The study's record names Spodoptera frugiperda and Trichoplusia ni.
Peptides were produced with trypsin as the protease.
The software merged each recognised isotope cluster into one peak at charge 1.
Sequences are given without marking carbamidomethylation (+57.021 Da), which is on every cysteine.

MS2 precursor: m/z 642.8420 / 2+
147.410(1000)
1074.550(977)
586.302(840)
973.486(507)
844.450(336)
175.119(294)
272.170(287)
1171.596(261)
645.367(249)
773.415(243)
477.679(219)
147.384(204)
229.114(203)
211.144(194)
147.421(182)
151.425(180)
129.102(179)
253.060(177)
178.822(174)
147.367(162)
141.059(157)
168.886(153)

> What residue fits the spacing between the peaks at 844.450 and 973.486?
The gap equals 129.036 and corresponds to glutamate (E), which has a residue mass of 129.043.

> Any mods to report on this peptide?
Nope.

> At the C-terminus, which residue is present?
Arginine, written R.

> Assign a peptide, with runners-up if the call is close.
{"LPTEAQIEEVR": "99%"}

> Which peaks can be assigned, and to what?
175.119 is y1+; 211.144 is b2+; 586.302 is y10++; 645.367 is y5+; 773.415 is y6+; 844.450 is y7+; 973.486 is y8+; 1074.550 is y9+; 1171.596 is y10+

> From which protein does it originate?
Rabenosyn-5 (LOC118266964, A0A9R0D148, Spodoptera frugiperda), residues 338 to 348; number of other genes with the same peptide: 2.

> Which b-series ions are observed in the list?
b2.

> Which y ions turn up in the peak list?
y1, y5, y6, y7, y8, y9 and y10.